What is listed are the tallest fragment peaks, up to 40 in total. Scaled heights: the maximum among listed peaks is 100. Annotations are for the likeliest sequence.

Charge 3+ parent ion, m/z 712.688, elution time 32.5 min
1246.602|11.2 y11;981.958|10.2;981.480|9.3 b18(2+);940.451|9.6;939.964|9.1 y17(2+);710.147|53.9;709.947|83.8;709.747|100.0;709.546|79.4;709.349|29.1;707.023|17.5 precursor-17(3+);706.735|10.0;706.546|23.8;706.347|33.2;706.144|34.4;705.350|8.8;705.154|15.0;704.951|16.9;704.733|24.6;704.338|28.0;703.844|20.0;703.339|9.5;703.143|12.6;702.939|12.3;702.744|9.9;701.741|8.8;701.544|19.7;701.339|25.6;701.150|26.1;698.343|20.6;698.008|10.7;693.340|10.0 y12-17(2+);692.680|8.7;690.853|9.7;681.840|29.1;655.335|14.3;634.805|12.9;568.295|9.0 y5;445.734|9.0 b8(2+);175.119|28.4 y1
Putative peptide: TRANFGSRPFAYAEGQAHR [60%]
Measured neutral mass: 2135.042 Da

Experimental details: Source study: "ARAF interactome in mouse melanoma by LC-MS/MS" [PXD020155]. The sample analysed here came from Mus musculus. Experimental condition: strain: NRAS-mutated mouse melanoma cells; material: cultured melanoma cells; medium: HAM F-12 with 10% fetal bovine serum; extract: anti-ARAF immunoprecipitation, on-bead tryptic digest. Protease used: trypsin. The peptide ions were fragmented by HCD; the mass spectrometer was Q Exactive HF-X.